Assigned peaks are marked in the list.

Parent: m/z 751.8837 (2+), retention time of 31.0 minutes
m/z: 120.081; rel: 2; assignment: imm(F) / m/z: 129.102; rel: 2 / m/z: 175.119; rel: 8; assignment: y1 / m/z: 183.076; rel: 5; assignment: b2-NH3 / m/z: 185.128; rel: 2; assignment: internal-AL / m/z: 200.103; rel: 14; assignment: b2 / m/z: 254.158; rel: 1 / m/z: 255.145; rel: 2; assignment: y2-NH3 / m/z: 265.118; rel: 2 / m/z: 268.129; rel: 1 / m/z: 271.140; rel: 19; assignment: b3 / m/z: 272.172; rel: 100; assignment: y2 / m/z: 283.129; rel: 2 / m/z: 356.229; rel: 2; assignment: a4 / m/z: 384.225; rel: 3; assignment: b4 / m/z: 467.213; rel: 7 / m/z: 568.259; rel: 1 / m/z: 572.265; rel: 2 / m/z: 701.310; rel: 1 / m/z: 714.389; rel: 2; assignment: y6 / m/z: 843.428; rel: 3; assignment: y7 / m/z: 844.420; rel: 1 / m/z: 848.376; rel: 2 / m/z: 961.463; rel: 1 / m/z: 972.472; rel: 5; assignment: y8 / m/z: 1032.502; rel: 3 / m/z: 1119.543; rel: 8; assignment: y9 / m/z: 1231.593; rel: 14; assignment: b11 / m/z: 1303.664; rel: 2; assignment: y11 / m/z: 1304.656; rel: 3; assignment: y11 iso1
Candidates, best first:
- AQALFEEAQKDPR: secure, 99%
Error: +0.2 ppm
Explained intensity: 88%
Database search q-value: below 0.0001
Source protein: TPR domain protein (MXAN_1948, Q1DAY7)
Position in protein: 1085-1097
Organism: Myxococcus xanthus

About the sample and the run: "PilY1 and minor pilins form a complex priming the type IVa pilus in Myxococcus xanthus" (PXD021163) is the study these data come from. Origin (species): Myxococcus xanthus DK 1622. Sample details: strain: DK1622 derivative. Proteolysis: trypsin. Data acquired on Q Exactive.